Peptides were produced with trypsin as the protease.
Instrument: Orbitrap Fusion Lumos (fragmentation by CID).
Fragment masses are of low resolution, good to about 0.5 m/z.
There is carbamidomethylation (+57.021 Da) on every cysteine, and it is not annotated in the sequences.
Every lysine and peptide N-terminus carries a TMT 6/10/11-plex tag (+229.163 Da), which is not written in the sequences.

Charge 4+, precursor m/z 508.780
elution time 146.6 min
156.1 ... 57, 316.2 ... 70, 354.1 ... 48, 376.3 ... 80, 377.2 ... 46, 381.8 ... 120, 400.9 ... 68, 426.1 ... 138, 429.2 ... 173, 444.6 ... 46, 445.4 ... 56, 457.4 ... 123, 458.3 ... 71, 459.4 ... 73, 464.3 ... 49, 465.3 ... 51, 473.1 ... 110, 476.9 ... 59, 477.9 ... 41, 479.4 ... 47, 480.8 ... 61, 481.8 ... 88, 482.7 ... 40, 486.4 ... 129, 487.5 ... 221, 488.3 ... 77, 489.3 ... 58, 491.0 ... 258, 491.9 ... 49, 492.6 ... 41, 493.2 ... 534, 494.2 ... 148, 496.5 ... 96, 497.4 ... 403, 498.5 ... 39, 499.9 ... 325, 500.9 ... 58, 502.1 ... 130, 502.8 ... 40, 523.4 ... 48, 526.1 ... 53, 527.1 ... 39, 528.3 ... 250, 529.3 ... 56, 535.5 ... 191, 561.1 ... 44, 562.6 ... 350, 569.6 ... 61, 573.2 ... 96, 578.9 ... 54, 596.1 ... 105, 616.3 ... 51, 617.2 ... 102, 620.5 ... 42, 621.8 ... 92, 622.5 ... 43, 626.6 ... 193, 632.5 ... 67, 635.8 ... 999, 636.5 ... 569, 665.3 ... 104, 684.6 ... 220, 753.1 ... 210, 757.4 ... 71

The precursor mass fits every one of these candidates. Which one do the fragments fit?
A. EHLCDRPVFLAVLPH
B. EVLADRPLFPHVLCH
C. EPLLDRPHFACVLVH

(B)
b and y ions matched to peaks: 8 for A, 21 for B and 8 for C.

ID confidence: 0.99
Fragment ions: 635.8: b9^2, 562.6: b8^2, 528.3: y4, 684.6: b10^2, 753.1: b11^2, 535.5: b12^3, 429.2: y3, 426.1: y10^3, 457.4: b6^2, 381.8: y6^2, 665.3: y5, 573.2: b13^3, 757.4: b5, 316.2: y2, 156.1: y1, 529.3: y4 M+1